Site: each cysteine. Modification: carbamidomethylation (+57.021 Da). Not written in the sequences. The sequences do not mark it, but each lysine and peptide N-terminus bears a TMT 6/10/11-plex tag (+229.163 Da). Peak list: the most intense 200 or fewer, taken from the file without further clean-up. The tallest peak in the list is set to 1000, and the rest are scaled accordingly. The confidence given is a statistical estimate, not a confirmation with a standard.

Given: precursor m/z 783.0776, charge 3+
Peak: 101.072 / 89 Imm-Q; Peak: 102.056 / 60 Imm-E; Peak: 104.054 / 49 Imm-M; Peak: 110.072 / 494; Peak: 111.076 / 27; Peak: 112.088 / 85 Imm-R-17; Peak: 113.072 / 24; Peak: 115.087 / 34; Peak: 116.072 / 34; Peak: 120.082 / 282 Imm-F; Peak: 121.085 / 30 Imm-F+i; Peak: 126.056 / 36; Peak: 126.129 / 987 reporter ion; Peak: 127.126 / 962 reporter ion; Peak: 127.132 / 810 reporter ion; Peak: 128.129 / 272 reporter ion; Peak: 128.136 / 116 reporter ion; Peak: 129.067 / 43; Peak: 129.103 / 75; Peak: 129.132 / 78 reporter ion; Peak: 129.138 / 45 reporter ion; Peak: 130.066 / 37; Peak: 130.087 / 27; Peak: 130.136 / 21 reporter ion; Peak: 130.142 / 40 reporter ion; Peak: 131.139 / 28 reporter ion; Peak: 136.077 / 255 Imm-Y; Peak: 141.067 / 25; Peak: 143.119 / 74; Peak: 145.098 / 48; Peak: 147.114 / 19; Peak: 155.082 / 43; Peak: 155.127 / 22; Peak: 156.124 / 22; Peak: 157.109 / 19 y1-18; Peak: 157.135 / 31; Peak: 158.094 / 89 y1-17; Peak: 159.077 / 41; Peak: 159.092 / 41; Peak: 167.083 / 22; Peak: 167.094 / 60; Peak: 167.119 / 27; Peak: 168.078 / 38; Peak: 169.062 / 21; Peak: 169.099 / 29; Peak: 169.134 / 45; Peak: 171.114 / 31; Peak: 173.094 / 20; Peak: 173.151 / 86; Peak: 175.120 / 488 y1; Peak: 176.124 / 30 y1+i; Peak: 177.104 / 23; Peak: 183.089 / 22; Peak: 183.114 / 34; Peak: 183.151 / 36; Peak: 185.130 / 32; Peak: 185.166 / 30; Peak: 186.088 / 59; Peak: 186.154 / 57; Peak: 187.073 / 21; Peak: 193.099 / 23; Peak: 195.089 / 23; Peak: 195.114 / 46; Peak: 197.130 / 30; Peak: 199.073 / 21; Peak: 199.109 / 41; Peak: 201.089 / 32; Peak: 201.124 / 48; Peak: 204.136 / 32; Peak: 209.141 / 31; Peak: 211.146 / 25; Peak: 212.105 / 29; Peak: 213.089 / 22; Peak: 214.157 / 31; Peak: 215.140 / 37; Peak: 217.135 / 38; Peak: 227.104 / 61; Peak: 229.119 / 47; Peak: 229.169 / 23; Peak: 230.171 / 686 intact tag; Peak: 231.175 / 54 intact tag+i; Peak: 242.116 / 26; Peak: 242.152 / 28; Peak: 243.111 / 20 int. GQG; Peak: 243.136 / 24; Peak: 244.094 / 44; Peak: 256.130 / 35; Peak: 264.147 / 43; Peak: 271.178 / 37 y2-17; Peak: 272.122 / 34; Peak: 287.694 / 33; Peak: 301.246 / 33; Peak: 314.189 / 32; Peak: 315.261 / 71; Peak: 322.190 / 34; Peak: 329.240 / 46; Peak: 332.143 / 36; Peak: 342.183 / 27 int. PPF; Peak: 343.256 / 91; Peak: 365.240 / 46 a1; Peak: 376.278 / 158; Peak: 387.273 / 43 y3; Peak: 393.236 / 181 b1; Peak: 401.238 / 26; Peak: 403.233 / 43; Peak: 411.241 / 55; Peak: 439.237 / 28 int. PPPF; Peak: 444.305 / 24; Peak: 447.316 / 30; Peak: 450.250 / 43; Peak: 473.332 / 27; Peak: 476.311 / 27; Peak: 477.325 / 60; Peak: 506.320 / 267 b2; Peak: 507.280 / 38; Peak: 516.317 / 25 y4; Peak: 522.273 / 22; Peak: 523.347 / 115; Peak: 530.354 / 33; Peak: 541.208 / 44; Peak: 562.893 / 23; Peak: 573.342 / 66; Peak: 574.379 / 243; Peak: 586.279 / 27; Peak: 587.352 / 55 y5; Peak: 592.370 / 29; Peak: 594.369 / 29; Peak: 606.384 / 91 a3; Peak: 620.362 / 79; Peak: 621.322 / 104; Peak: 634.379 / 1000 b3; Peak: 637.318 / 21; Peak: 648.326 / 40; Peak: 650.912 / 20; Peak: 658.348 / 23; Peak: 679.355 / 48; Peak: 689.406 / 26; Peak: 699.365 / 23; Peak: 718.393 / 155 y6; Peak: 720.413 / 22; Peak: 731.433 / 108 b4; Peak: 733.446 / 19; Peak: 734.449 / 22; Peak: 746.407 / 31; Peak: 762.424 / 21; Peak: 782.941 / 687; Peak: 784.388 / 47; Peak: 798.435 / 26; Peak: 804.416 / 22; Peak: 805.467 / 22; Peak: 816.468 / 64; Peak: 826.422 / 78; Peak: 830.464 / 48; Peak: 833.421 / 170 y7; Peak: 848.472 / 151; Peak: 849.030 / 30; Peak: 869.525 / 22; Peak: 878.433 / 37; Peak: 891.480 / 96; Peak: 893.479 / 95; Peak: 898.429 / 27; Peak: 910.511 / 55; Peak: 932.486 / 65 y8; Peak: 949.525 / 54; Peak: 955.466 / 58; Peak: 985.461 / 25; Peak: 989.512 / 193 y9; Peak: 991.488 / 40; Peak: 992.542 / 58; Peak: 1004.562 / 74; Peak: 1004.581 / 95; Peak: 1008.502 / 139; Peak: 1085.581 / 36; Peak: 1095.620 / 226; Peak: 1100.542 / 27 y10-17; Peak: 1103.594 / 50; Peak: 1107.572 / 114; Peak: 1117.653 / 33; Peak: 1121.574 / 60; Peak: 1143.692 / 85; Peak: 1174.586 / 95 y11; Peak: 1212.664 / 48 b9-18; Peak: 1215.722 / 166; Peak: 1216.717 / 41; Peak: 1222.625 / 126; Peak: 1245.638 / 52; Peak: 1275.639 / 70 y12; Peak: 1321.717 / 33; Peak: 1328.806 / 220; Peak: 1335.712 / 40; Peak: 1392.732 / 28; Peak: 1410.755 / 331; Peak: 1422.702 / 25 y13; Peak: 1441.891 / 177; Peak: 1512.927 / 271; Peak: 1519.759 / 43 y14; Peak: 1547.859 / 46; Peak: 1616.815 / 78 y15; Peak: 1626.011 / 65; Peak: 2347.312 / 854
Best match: YLQPPPFTGQGVDMAEVIR
Probability correct: 0.90
PTMs: only the fixed ones
Chemical formula: C104[13C]4H168N25[15N]O30S
Calculated monoisotopic mass: 2346.2245 Da
Bonds covered: 16 of 18
Source protein: Acetolactate synthase large subunit (H16_A2231, Q0K9J3)
Position in protein: 368-386

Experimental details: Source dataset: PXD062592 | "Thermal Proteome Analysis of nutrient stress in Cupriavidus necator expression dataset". Sampled organism(s): Cupriavidus necator H16. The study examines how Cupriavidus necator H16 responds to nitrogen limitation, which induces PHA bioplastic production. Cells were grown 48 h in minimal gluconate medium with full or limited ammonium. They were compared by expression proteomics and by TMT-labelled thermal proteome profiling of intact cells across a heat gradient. Sample details: strain: H16; material: cells. Protein cleavage by trypsin. MS/MS acquired on Q Exactive. Charge deconvolution was applied to those fragments whose charge was readable.